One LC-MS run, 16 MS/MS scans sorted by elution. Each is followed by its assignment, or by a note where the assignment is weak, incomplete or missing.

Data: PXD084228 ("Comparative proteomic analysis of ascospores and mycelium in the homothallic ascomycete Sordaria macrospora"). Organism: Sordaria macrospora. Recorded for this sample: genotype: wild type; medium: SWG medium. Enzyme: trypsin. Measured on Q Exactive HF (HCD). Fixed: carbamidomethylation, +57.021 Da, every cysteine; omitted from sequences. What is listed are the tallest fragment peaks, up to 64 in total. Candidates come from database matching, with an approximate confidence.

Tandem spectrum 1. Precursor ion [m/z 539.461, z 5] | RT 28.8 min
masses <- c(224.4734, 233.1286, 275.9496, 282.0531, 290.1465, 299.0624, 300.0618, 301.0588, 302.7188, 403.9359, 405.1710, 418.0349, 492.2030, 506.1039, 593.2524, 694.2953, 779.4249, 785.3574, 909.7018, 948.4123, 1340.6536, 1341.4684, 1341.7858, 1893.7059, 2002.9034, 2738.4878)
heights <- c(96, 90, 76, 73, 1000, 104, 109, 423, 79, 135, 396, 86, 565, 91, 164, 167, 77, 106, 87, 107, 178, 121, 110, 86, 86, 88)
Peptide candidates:
1. GVNHVDYYPHSDKPYLLTTSDDR with an M+1 precursor | 90%
Monoisotopic mass: 2691.2565 Da | Share of listed intensity explained: 53% | Neutral mass: 2692.269 Da (M+1 peak)
Fragment assignments: 290.1465 = y2; 405.1710 = y3; 492.2030 = y4; 593.2524 = y5; 694.2953 = y6; 785.3574 = b7; 948.4123 = b8

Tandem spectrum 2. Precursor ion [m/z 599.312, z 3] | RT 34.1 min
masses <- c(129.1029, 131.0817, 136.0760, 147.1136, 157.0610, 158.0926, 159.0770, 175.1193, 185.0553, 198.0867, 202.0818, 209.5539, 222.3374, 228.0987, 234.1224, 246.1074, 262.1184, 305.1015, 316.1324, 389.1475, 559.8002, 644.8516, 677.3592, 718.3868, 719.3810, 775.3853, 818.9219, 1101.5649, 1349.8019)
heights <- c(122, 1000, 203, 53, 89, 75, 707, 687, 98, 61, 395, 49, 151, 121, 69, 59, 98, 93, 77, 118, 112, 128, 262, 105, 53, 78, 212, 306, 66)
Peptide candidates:
1. SASNFGLPSTRPIYER with an M+1 precursor | 90%
Monoisotopic mass: 1793.9060 Da | Share of listed intensity explained: 80% | Neutral mass: 1794.914 Da (M+1 peak)
Fragment assignments: 131.0817 = a2; 136.0760 = imm Y; 158.0926 = y1-NH3; 159.0770 = b2; 175.1193 = y1; 202.0818 = int(SN); 228.0987 = b3-H2O; 234.1224 = int(NF-CO); 246.1074 = b3; 262.1184 = int(NF); 559.8002 = y9²⁺; 644.8516 = y11²⁺; 677.3592 = y5; 718.3868 = y12²⁺; 818.9219 = y14²⁺; 1101.5649 = y9-NH3

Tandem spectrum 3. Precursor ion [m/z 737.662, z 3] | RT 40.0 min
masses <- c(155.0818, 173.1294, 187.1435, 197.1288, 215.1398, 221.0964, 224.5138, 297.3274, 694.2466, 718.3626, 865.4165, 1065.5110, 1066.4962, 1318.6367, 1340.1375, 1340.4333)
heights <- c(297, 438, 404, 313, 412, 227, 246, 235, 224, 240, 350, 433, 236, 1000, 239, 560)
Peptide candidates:
1. ITESCDGEPGVAEFAFTHDK with an M+1 precursor | 90%
Monoisotopic mass: 2208.9634 Da | Share of listed intensity explained: 59% | Neutral mass: 2209.964 Da (M+1 peak)
Fragment assignments: 155.0818 = int(PG); 187.1435 = a2; 197.1288 = b2-H2O; 215.1398 = b2; 718.3626 = y6; 865.4165 = y7; 1065.5110 = y9; 1318.6367 = y12

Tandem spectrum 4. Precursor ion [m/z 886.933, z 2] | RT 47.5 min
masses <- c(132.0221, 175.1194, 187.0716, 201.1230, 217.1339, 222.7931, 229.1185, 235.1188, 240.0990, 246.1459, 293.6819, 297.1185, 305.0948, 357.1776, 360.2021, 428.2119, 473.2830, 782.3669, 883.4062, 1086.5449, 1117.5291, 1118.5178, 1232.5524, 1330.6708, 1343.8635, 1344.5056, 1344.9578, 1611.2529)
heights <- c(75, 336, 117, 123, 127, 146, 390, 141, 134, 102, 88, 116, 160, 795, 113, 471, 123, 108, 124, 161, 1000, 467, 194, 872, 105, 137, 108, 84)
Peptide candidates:
1. [+27.9949]-SLQAIDPHTSEYIDR | 75%
2. S[+27.9949]LQAIDPHTSEYIDR | 10%
Neutral mass: 1771.851 Da
Fragment assignments under the best match: 175.1194 = y1; 201.1230 = a2; 229.1185 = b2; 235.1188 = int(PH); 357.1776 = b3; 428.2119 = b4; 782.3669 = y6; 883.4062 = y7; 1117.5291 = y9; 1232.5524 = y10

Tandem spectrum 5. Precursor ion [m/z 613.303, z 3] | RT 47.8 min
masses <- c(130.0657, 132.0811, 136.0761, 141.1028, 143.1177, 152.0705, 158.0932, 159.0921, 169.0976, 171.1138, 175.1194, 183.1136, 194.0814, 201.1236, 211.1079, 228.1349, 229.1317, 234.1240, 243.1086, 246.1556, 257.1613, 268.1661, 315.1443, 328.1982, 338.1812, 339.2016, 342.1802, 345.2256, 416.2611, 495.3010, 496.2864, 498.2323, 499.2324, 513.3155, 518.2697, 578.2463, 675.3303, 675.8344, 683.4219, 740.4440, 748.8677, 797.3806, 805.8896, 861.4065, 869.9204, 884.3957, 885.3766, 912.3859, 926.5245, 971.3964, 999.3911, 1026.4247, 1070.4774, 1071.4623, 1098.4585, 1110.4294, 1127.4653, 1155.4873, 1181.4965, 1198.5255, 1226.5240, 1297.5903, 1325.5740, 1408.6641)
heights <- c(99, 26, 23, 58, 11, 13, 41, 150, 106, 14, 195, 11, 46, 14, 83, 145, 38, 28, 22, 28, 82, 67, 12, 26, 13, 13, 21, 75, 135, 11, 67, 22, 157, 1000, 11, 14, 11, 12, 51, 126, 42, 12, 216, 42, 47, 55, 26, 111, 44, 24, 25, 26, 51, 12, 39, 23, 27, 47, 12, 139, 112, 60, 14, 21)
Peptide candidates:
1. VQNFTNGEWGAVPAVAR with a sodium ion in place of a proton (+21.982 Da); the site is not settled | 90%
Neutral mass: 1836.887 Da
Fragment assignments: 141.1028 = int(PA-CO); 143.1177 = int(AV-CO); 158.0932 = y1-NH3; 159.0921 = imm W; 169.0976 = int(PA); 171.1138 = int(AV); 175.1194 = y1; 211.1079 = b2-NH3; 228.1349 = b2; 229.1317 = y2-NH3; 243.1086 = int(QN); 246.1556 = y2; 257.1613 = y5²⁺; 268.1661 = int(AVP); 315.1443 = int(WGA); 328.1982 = y3-NH3; 339.2016 = int(AVPA); 342.1802 = b3; 345.2256 = y3; 416.2611 = y4; 496.2864 = y5-NH3; 513.3155 = y5; 675.3303 = y13²⁺; 675.8344 = y13²⁺ M+1; 683.4219 = y7; 740.4440 = y8; 748.8677 = y14²⁺; 797.3806 = y15-NH3²⁺; 805.8896 = y15²⁺; 861.4065 = y16-NH3²⁺; 869.9204 = y16²⁺; 884.3957 = a8; 912.3859 = b8; 926.5245 = y9; 1098.4585 = b9; 1155.4873 = b10; 1198.5255 = a11; 1226.5240 = b11

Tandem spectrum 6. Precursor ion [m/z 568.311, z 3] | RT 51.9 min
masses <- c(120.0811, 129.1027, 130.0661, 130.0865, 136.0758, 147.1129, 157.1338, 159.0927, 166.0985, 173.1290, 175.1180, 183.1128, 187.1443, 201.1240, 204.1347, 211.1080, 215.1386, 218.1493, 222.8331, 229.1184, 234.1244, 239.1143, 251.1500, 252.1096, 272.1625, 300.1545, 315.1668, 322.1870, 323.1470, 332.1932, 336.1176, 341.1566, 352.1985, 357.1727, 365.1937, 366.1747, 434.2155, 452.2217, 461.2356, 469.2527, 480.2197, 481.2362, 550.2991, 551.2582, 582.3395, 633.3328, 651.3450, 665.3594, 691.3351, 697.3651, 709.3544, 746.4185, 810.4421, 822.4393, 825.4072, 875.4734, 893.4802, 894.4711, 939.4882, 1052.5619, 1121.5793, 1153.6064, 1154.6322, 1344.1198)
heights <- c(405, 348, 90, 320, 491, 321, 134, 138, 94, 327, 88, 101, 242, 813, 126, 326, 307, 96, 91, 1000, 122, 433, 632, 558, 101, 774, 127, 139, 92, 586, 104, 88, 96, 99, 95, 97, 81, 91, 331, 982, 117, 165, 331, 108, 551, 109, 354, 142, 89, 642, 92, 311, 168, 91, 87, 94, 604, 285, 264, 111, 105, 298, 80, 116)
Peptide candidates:
1. [+27.9949]-SIALHTLEIDIHNAK | 85%
Monoisotopic mass: 1701.9050 Da | Share of listed intensity explained: 77% | Neutral mass: 1701.911 Da
Fragment assignments: 129.1027 = y1-H2O; 130.0865 = y1-NH3; 147.1129 = y1; 187.1443 = int(TL-CO); 201.1240 = a2; 211.1080 = b2-H2O; 215.1386 = int(TL); 218.1493 = y2; 229.1184 = b2; 239.1143 = int(HT); 251.1500 = int(LH); 252.1096 = int(HN); 272.1625 = a3; 300.1545 = b3; 315.1668 = y3-NH3; 322.1870 = int(ALH); 323.1470 = int(HNA); 332.1932 = y3; 352.1985 = int(LHT); 365.1937 = int(IHN); 366.1747 = int(DIH); 452.2217 = y4-NH3; 461.2356 = y8-H2O²⁺; 469.2527 = y4; 480.2197 = int(DIHN); 550.2991 = b5; 582.3395 = y5; 633.3328 = b6-H2O; 651.3450 = b6; 697.3651 = y6; 746.4185 = b7-H2O; 810.4421 = y7; 875.4734 = b8-H2O; 893.4802 = b8; 939.4882 = y8; 1052.5619 = y9; 1121.5793 = b10; 1153.6064 = y10

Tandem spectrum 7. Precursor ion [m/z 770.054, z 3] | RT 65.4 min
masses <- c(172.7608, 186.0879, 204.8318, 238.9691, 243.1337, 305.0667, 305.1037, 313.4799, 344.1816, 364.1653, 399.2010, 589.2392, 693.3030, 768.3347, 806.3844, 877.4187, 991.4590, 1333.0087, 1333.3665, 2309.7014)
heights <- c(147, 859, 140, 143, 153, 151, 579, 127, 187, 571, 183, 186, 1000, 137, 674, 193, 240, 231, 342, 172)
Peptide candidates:
1. NANVQLYTLEVANALSQNCGK with an M+1 precursor | 90%
Monoisotopic mass: 2306.1325 Da | Share of listed intensity explained: 66% | Neutral mass: 2307.140 Da (M+1 peak)
Fragment assignments: 186.0879 = b2; 243.1337 = int(LE); 344.1816 = int(TLE); 364.1653 = y3; 399.2010 = b4; 589.2392 = y5-NH3; 693.3030 = y6; 806.3844 = y7; 877.4187 = y8; 991.4590 = y9

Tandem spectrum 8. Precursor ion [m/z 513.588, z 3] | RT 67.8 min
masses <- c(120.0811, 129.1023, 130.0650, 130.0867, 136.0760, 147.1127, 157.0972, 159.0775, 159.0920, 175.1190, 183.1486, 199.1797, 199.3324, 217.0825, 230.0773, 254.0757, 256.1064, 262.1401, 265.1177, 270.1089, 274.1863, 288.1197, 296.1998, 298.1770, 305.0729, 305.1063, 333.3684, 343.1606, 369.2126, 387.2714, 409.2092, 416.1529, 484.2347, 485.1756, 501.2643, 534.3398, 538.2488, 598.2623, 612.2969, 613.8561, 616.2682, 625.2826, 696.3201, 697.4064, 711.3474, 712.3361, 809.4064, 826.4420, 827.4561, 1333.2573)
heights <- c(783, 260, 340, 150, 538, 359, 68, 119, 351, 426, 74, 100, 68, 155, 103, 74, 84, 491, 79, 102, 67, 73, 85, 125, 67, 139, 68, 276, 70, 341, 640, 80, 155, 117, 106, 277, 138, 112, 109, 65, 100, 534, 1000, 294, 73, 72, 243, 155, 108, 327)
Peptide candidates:
1. INDWSLIASEFDK with an M+1 precursor | 99%
Monoisotopic mass: 1536.7460 Da | Share of listed intensity explained: 58% | Neutral mass: 1537.742 Da (M+1 peak)
Fragment assignments: 120.0811 = imm F; 129.1023 = y1-H2O; 130.0867 = y1-NH3; 147.1127 = y1; 159.0775 = int(AS); 159.0920 = imm W; 217.0825 = int(SE); 230.0773 = int(ND); 262.1401 = y2; 270.1089 = int(ASE-H2O); 288.1197 = int(ASE); 343.1606 = b3; 409.2092 = y3; 416.1529 = int(NDW); 538.2488 = y4; 598.2623 = b5-H2O; 616.2682 = b5; 625.2826 = y5; 696.3201 = y6; 711.3474 = b6-H2O; 712.3361 = b6-NH3; 809.4064 = y7

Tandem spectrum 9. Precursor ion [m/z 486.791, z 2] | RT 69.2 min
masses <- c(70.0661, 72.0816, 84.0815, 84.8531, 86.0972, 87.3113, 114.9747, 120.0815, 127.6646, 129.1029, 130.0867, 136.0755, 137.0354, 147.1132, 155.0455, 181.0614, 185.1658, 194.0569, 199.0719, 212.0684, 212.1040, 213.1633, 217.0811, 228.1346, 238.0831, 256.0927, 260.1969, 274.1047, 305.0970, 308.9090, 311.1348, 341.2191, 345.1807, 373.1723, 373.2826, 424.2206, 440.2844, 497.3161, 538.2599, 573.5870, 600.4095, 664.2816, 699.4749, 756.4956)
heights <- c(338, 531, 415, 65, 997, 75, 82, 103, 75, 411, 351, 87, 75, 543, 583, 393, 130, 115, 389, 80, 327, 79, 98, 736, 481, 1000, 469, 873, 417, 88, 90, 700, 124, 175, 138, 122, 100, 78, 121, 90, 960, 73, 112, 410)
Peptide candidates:
1. [+27.9949]-TSGVLNLLK | 90%
Monoisotopic mass: 971.5651 Da | Share of listed intensity explained: 69% | Neutral mass: 971.567 Da
Fragment assignments: 72.0816 = imm V; 84.0815 = imm K-NH3; 86.0972 = imm L/I; 129.1029 = y1-H2O; 130.0867 = y1-NH3; 147.1132 = y1; 199.0719 = b2-H2O; 217.0811 = b2; 228.1346 = int(LN); 256.0927 = b3-H2O; 260.1969 = y2; 274.1047 = b3; 341.2191 = int(LNL); 373.1723 = b4; 373.2826 = y3; 440.2844 = int(VLNL); 600.4095 = y5; 699.4749 = y6; 756.4956 = y7

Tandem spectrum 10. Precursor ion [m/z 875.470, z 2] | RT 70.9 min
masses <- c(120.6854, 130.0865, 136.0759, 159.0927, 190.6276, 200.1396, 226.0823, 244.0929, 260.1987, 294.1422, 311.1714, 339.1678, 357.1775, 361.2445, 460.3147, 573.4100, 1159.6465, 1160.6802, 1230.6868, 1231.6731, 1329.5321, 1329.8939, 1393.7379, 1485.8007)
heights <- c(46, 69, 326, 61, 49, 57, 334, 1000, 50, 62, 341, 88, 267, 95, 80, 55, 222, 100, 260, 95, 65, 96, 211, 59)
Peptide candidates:
1. ENIYAN[+0.9840]GLSDVIVTLK | 80%
Neutral mass: 1748.925 Da
Fragment assignments: 130.0865 = y1-NH3; 136.0759 = imm Y; 226.0823 = b2-H2O; 244.0929 = b2; 260.1987 = y2; 339.1678 = b3-H2O; 357.1775 = b3; 361.2445 = y3; 460.3147 = y4; 1159.6465 = y11; 1230.6868 = y12; 1393.7379 = y13

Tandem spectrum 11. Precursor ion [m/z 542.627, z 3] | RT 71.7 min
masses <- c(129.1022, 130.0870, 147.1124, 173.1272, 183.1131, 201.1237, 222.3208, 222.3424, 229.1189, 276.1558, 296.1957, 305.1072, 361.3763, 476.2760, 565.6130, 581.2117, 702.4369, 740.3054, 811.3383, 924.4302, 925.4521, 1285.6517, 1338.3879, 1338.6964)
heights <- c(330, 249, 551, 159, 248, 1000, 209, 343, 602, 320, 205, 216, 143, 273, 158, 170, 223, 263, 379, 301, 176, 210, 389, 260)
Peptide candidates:
1. LDLSSSDALILSIEK plus a sodium ion in place of a proton (+21.982 Da), site not determined | 90%
Neutral mass: 1624.859 Da
Fragment assignments: 129.1022 = y1-H2O; 130.0870 = y1-NH3; 147.1124 = y1; 201.1237 = a2; 229.1189 = b2; 276.1558 = y2; 476.2760 = y4; 702.4369 = y6; 740.3054 = b7; 811.3383 = b8; 924.4302 = b9

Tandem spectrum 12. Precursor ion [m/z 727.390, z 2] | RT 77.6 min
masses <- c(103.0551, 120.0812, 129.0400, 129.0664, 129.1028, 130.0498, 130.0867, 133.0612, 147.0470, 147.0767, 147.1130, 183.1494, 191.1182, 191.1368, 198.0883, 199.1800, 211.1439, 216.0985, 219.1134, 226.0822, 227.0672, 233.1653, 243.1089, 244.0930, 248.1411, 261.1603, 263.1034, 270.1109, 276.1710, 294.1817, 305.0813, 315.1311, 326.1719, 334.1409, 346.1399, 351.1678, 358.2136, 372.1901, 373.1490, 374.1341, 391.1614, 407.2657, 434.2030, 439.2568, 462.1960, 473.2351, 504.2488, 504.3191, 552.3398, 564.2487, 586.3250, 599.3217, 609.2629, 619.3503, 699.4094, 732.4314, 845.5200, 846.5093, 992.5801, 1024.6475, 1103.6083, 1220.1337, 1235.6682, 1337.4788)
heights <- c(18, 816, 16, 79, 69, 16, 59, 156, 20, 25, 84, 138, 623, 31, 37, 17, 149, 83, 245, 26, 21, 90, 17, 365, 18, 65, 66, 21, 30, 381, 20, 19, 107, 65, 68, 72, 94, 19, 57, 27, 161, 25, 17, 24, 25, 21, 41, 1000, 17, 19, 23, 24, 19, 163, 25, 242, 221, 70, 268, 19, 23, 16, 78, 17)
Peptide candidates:
1. AFN[+0.9840]QFILDPIFK | 99%
Monoisotopic mass: 1452.7653 Da | Share of listed intensity explained: 85% | Neutral mass: 1452.765 Da
Fragment assignments: 120.0812 = imm F; 129.1028 = y1-H2O; 130.0867 = y1-NH3; 147.1130 = y1; 183.1494 = int(PI-CO); 191.1182 = a2; 211.1439 = int(PI); 216.0985 = int(N[+0.9840]Q-CO); 219.1134 = b2; 233.1653 = int(FI-CO); 244.0930 = int(N[+0.9840]Q); 261.1603 = int(FI); 263.1034 = int(FN[+0.9840]); 276.1710 = y2-H2O; 294.1817 = y2; 326.1719 = int(LDP); 334.1409 = b3; 358.2136 = int(PIF); 391.1614 = int(FN[+0.9840]Q); 407.2657 = y3; 434.2030 = a4; 439.2568 = int(ILDP); 462.1960 = b4; 504.2488 = int(N[+0.9840]QFI); 504.3191 = y4; 609.2629 = b5; 619.3503 = y5; 732.4314 = y6; 845.5200 = y7; 992.5801 = y8; 1103.6083 = y9-NH3; 1235.6682 = y10

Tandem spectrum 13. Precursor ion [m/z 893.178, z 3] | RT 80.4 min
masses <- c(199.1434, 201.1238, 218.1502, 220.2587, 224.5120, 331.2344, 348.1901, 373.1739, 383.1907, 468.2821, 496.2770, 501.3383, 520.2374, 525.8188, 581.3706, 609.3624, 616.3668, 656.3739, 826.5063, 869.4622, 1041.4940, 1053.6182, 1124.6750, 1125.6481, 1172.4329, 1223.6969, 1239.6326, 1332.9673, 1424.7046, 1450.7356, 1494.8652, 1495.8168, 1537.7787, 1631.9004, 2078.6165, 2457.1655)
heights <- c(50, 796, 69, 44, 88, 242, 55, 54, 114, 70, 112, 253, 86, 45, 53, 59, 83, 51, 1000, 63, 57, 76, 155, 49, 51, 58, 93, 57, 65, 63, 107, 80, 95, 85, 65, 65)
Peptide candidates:
1. SLISGDFILVHGDVVANIPLDGILAK with an M+1 precursor | 90%
Monoisotopic mass: 2675.4898 Da | Share of listed intensity explained: 72% | Neutral mass: 2676.512 Da (M+1 peak)
Fragment assignments: 199.1434 = int(VV); 201.1238 = b2; 218.1502 = y2; 331.2344 = y3; 373.1739 = int(ISGD); 383.1907 = int(PLDG); 496.2770 = int(PLDGI); 501.3383 = y5; 609.3624 = int(PLDGIL); 616.3668 = y6; 826.5063 = y8; 869.4622 = b17²⁺; 1053.6182 = y10; 1124.6750 = y11; 1494.8652 = y15; 1631.9004 = y16

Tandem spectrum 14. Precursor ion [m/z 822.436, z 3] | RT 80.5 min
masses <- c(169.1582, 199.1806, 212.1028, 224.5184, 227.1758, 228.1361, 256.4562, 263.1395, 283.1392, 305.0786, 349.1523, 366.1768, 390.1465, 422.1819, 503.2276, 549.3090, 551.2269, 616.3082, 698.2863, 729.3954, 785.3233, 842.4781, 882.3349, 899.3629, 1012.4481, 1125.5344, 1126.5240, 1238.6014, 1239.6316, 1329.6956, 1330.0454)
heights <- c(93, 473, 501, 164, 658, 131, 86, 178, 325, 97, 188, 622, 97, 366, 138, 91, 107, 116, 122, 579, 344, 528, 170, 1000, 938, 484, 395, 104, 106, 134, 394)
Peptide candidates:
1. IILCTGAIPNATLLLNSFESCR with an M+2 precursor | 95%
Monoisotopic mass: 2462.2662 Da | Share of listed intensity explained: 73% | Neutral mass: 2464.286 Da (M+2 peak)
Fragment assignments: 199.1806 = a2; 212.1028 = int(PN); 227.1758 = b2; 228.1361 = int(LN); 283.1392 = int(PNA); 349.1523 = int(NSF); 390.1465 = int(CTGA); 422.1819 = y3; 551.2269 = y4; 698.2863 = y5; 729.3954 = b7; 785.3233 = y6; 842.4781 = b8; 882.3349 = y7-NH3; 899.3629 = y7; 1012.4481 = y8; 1125.5344 = y9; 1238.6014 = y10

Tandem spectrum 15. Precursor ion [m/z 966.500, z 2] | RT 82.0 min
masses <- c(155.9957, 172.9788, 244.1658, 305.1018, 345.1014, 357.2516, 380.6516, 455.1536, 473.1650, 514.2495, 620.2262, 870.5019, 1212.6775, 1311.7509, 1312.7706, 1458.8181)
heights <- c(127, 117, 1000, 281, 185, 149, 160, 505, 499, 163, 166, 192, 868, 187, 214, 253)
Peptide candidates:
1. DGGDGAFVTIQGVIDEIPK with an M+1 precursor | 90%
Monoisotopic mass: 1929.9684 Da | Share of listed intensity explained: 79% | Neutral mass: 1930.985 Da (M+1 peak)
Fragment assignments: 244.1658 = y2; 345.1014 = b4; 357.2516 = y3; 455.1536 = b6-H2O; 473.1650 = b6; 620.2262 = b7; 870.5019 = y8; 1212.6775 = y11; 1311.7509 = y12; 1458.8181 = y13

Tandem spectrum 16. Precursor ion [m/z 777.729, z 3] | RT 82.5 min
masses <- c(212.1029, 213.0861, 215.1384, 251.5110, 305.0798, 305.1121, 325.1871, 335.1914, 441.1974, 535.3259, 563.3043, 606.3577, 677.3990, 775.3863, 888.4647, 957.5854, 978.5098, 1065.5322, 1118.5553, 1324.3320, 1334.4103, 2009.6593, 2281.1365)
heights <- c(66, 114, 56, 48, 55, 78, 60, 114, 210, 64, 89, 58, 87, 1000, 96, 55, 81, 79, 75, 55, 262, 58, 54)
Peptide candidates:
1. LPNPIAAWDSFTEIPDLDTSK with an M+1 precursor | 99%
Monoisotopic mass: 2329.1478 Da | Share of listed intensity explained: 75% | Neutral mass: 2330.165 Da (M+1 peak)
Fragment assignments: 212.1029 = int(PN); 213.0861 = int(PD); 325.1871 = b3; 335.1914 = y3; 441.1974 = int(PDLD); 535.3259 = b5; 563.3043 = y5; 606.3577 = b6; 677.3990 = b7; 775.3863 = y7; 888.4647 = y8; 978.5098 = b9; 1065.5322 = b10; 1118.5553 = y10